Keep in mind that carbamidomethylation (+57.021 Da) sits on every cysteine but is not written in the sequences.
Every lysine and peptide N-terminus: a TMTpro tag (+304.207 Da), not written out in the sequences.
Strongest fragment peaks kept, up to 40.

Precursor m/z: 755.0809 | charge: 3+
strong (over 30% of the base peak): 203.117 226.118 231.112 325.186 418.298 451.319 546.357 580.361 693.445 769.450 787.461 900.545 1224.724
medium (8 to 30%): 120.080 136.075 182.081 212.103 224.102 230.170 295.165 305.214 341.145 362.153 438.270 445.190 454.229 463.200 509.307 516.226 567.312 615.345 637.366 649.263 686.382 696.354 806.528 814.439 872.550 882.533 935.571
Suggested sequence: LQPGSLPQVLAQATEMLY, probability 0.90
Mods: only the fixed ones
Elemental formula: C96[13C]7H168N22[15N]2O30S
Calculated monoisotopic mass: 2262.2254 Da
Intensity explained: 47%
Backbone bonds with an ion: 7 of 17
Protein: Nuclear cap-binding protein subunit 1 (Ncbp1, Q3UYV9)
Protein's organism: Mus musculus
Measured neutral mass: 2262.221 Da
Labelled peaks: [(136.075, "immonium Y"), (182.081, "y1"), (295.165, "y2"), (305.214, "tag ion"), (325.186, "PQV internal"), (418.298, "b1"), (438.270, "LPQV internal"), (509.307, "PQVLA internal"), (546.357, "b2"), (637.366, "PQVLAQ internal"), (769.450, "b5-18"), (787.461, "b5"), (872.550, "a6"), (882.533, "b6-18"), (900.545, "b6"), (1224.724, "b9")]

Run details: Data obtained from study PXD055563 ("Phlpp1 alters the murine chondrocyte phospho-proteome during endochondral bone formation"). Sampled organism(s): Mus musculus. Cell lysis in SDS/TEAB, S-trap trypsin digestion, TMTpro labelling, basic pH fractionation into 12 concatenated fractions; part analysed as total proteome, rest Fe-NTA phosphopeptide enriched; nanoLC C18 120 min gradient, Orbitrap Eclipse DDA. Conditions of this sample: material: chondrocytes; extract: total protein (unenriched); fraction: 03. Protease used: trypsin.